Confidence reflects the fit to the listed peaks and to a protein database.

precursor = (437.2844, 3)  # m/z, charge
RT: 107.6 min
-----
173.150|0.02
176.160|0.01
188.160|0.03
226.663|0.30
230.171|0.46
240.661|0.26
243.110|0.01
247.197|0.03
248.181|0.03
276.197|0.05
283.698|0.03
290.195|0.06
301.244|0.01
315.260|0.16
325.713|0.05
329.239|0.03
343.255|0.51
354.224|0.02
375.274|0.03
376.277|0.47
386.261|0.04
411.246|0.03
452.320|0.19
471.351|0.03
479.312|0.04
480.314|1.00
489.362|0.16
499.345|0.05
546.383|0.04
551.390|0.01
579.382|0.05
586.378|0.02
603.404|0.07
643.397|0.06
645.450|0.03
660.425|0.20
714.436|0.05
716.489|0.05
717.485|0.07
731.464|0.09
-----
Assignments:
| m/z | ion |
|---|---|
| 230.17 | tag ion |
| 240.66 | b2²⁺ |
| 243.11 | int. AGN |
| 290.20 | b3²⁺ |
| 315.26 | a1 |
| 325.71 | b4²⁺ |
| 343.26 | b1 |
| 354.22 | b5²⁺ |
| 376.28 | y1 |
| 411.25 | b6²⁺ |
| 452.32 | a2 |
| 471.35 | y2-H2O |
| 480.31 | b2 |
| 489.36 | y2 |
| 551.39 | a3 |
| 579.38 | b3 |
| 586.38 | y3-NH3 |
| 603.40 | y3 |
| 643.40 | y4-NH3 |
| 660.43 | y4 |
| 714.44 | y5-NH3 |
| 731.46 | y5 |
Leading candidate: [TMT6plex]-LHVAGNLK[TMT6plex] (near certain)
Chemical formula: C54[13C]8H106N14[15N]2O14 | Error: +2.3 ppm | Bonds covered: 7 of 7 | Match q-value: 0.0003 | Protein: Apolipoprotein B-100 (APOB, P04114) | Position in protein: 1821-1828 | Measured neutral mass: 1308.831 Da | Residues whose order the peaks leave open: none

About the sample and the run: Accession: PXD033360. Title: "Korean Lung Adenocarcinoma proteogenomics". The sample comes from Homo sapiens. Experimental condition: material: lung tissue; clinical group: never-smoker lung adenocarcinoma without EGFR or ALK alteration; extract: tryptic peptides, high-pH reversed-phase fraction, global proteome; fraction: 23. Enzyme: trypsin. Fragmentation by HCD; spectra measured on Q Exactive.